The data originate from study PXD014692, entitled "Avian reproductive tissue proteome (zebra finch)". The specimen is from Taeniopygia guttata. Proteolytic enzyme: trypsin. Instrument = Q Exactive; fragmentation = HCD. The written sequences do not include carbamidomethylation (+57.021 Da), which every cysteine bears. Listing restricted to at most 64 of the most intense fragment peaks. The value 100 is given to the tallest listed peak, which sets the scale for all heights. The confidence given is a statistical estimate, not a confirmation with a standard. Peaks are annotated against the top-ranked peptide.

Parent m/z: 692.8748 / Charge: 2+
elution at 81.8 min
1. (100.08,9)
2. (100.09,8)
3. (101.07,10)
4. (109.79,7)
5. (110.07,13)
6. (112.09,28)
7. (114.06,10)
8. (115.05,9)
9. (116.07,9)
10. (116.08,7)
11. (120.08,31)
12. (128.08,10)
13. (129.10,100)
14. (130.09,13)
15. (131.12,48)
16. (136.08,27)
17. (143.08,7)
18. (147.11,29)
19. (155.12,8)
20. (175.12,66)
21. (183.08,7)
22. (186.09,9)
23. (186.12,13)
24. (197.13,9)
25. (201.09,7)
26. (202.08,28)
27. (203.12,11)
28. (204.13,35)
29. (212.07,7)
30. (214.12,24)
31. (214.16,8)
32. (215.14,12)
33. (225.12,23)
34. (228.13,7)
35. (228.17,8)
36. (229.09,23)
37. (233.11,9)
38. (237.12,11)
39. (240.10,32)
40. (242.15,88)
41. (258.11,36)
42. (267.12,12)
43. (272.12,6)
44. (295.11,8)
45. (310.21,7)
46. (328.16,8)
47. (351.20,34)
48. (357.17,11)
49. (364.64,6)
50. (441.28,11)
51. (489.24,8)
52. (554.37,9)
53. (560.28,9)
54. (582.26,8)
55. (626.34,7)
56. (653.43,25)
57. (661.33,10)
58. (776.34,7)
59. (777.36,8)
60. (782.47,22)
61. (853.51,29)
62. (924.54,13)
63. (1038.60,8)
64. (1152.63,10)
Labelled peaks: {"853.51": "b9", "653.43": "b7", "782.47": "b8", "924.54": "b10", "441.28": "b5", "1152.63": "b12", "554.37": "b6", "233.11": "y2", "1038.60": "b11", "228.17": "b2", "626.34": "b13(2+)"}
Proposed sequence: KVAAALVEAANNVD [fairly high]
Calculated monoisotopic mass: 1383.7358 Da; Error: -0.5 ppm; Share of listed intensity explained: 13%; Cleavage: one end was not made by the enzyme; Stretches of unproven order: K1-V2